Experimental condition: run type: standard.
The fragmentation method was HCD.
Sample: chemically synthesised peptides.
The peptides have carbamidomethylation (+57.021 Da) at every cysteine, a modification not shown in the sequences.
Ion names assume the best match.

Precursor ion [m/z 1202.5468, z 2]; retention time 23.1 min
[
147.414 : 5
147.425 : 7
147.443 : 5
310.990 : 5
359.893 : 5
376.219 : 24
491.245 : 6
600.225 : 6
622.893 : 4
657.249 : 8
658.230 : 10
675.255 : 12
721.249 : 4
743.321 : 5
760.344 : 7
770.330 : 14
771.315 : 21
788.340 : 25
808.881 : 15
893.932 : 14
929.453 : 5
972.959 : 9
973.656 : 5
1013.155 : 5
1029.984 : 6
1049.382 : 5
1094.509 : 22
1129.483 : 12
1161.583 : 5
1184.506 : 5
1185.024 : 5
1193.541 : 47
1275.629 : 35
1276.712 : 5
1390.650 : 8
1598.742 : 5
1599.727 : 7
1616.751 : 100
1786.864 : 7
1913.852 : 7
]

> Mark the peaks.
376.219 -> y3, 491.245 -> y4, 600.225 -> b6-H2O, 657.249 -> b7-H2O, 658.230 -> b7-NH3, 675.255 -> b7, 760.344 -> y13(2+), 770.330 -> b8-H2O, 771.315 -> b8-NH3, 788.340 -> b8, 808.881 -> y14(2+), 893.932 -> y16(2+), 929.453 -> y17(2+), 972.959 -> y18(2+), 1029.984 -> y19(2+), 1094.509 -> y20(2+), 1129.483 -> b11, 1161.583 -> y10, 1193.541 -> precursor-H2O(2+), 1275.629 -> y11, 1390.650 -> y12, 1598.742 -> y14-H2O, 1599.727 -> y14-NH3, 1616.751 -> y14, 1786.864 -> y16, 1913.852 -> b18

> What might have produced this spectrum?
SEENSAGIPEDNGSQRIEDTQK
Certainty: 99%

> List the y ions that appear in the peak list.
y3, y4, y10, y11, y12, y13, y14, y16, y17, y18, y19 and y20.

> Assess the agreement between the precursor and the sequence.
Theory gives m/z 1202.5466; the error is then +0.2 ppm.

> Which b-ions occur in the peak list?
b7, b8, b11 and b18.

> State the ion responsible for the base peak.
For m/z 1616.751, the assignment is y14: the last 14 residues (PEDNGSQRIEDTQK), charge 1+.